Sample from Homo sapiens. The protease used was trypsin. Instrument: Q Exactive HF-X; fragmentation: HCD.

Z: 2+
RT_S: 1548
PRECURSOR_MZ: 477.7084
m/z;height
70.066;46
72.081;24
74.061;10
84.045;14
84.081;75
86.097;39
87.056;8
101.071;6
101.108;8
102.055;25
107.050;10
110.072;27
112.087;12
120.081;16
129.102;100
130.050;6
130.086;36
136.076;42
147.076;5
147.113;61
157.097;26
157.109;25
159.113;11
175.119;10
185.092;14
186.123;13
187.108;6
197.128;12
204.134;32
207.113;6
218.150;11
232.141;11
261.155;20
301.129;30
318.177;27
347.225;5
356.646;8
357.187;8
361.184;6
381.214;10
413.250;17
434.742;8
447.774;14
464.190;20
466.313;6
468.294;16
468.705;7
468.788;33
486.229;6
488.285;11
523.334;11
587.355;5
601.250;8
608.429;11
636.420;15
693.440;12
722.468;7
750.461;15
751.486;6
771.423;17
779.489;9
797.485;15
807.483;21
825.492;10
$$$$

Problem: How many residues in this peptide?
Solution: Residues: 8.

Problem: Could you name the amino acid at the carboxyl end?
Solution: That is arginine (R).

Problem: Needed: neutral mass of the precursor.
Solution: With 1.00728 as the proton mass, (m/z − 1.00728) × 2 = 953.402 Da.

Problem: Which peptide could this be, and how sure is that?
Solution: (pyro)-QIEHCEGR
Est. probability: 0.99

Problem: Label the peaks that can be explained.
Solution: [(175.119, "y1"), (232.141, "y2"), (361.184, "y3"), (464.190, "y4"), (601.250, "y5"), (301.129, "y5++"), (157.109, "y1-H2O"), (356.646, "y6-H2O++"), (207.113, "b2-H2O"), (84.045, "a1"), (197.128, "a2"), (468.705, "precursor-H2O++"), (86.097, "immonium L/I"), (101.071, "immonium Q"), (102.055, "immonium E"), (110.072, "immonium H"), (112.087, "immonium R-NH3")]
Apparently also in the isolation window: RPIVGLGGGK [z=2] - y1 147.113, y2 204.134, y3 261.155, y4 318.177, b4 466.313, y6 488.285, b5 523.334, y7 587.355, b6 636.420, b7 693.440, b8 750.461, y9 797.485, b9 807.483